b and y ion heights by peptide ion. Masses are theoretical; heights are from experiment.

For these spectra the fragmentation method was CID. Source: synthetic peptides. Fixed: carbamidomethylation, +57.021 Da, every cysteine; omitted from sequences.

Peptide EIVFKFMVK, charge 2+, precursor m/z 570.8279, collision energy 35
-----
(243.134;22.51) [b2]
(246.181;8.25) [y2]
(309.186;0.39) [b5++]
(326.696;0.95) [y5++]
(342.202;9.68) [b3]
(377.222;9.03) [y3]
(382.721;0.42) [b6++]
(400.230;17.08) [y6++]
(448.241;1.15) [b7++]
(449.765;98.54) [y7++]
(489.271;6.45) [b4]
(506.307;42.92) [y8++]
(524.290;43.60) [y4]
(617.366;3.19) [b5]
(652.385;47.24) [y5]
(764.434;4.15) [b6]
(799.453;100.00) [y6]
(895.475;7.78) [b7]
(898.522;91.36) [y7]
(994.543;21.51) [b8]
(1011.606;0.88) [y8]
-----

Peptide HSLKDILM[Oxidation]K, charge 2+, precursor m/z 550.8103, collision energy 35
-----
(225.098;42.31) [b2]
(233.642;1.00) [b4++]
(291.156;3.41) [b5++]
(294.148;18.46) [y2]
(318.175;1.23) [y5++]
(338.182;10.88) [b3]
(382.223;5.54) [y6++]
(404.240;5.55) [b7++]
(407.232;19.89) [y3]
(438.765;0.85) [y7++]
(466.277;20.40) [b4]
(477.758;45.43) [b8++]
(482.281;68.85) [y8++]
(520.316;100.00) [y4]
(581.304;35.06) [b5]
(635.343;22.74) [y5]
(694.388;15.44) [b6]
(763.438;31.62) [y6]
(807.472;33.30) [b7]
(876.522;52.69) [y7]
(954.508;26.51) [b8]
(963.554;35.03) [y8]
-----

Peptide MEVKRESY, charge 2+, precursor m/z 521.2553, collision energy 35
-----
(182.081;4.11) [y1]
(261.090;38.53) [b2]
(269.113;4.58) [y2]
(277.632;0.12) [y4++]
(322.681;0.51) [b5++]
(341.680;4.21) [y5++]
(360.159;7.84) [b3]
(387.202;5.11) [b6++]
(391.214;100.00) [y6++]
(398.156;0.42) [y3]
(430.718;18.58) [b7++]
(455.735;12.21) [y7++]
(488.254;2.57) [b4]
(554.257;26.83) [y4]
(644.355;4.07) [b5]
(682.352;42.87) [y5]
(773.397;6.57) [b6]
(781.420;66.06) [y6]
(860.429;2.15) [b7]
(910.463;11.78) [y7]
-----

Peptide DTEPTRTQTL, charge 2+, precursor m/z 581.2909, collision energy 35
-----
(217.082;5.98) [b2]
(233.150;16.44) [y2]
(346.124;14.36) [b3]
(350.667;0.06) [b6++]
(360.206;0.03) [y6++]
(361.208;2.09) [y3]
(408.732;31.88) [y7++]
(443.177;0.72) [b4]
(462.256;7.22) [y4]
(465.220;1.65) [b8++]
(473.254;14.00) [y8++]
(515.744;69.24) [b9++]
(523.777;1.87) [y9++]
(544.225;2.12) [b5]
(618.357;4.79) [y5]
(700.326;14.84) [b6]
(719.405;2.70) [y6]
(801.374;5.82) [b7]
(816.457;100.00) [y7]
(929.432;26.20) [b8]
(945.500;6.88) [y8]
(1030.480;4.43) [b9]
-----

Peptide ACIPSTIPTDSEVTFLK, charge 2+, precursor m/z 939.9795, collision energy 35
-----
(345.159;6.74) [b3]
(407.265;1.07) [y3]
(442.212;1.00) [b4]
(508.313;2.90) [y4]
(520.269;1.67) [y9++]
(529.244;3.18) [b5]
(568.795;0.52) [y10++]
(607.381;1.60) [y5]
(625.337;0.37) [y11++]
(630.292;6.86) [b6]
(675.861;0.56) [y12++]
(719.377;0.75) [y13++]
(743.376;31.32) [b7]
(767.904;85.89) [y14++]
(823.456;3.27) [y7]
(824.446;25.56) [y15++]
(840.428;2.61) [b8]
(1039.531;0.57) [y9]
(1056.503;2.58) [b10]
(1136.583;100.00) [y10]
(1249.667;9.66) [y11]
(1350.715;2.48) [y12]
(1371.646;0.62) [b13]
(1437.747;1.38) [y13]
(1472.694;2.02) [b14]
(1534.800;36.99) [y14]
(1619.762;0.62) [b15]
(1647.884;0.80) [y15]
(1732.846;0.37) [b16]
-----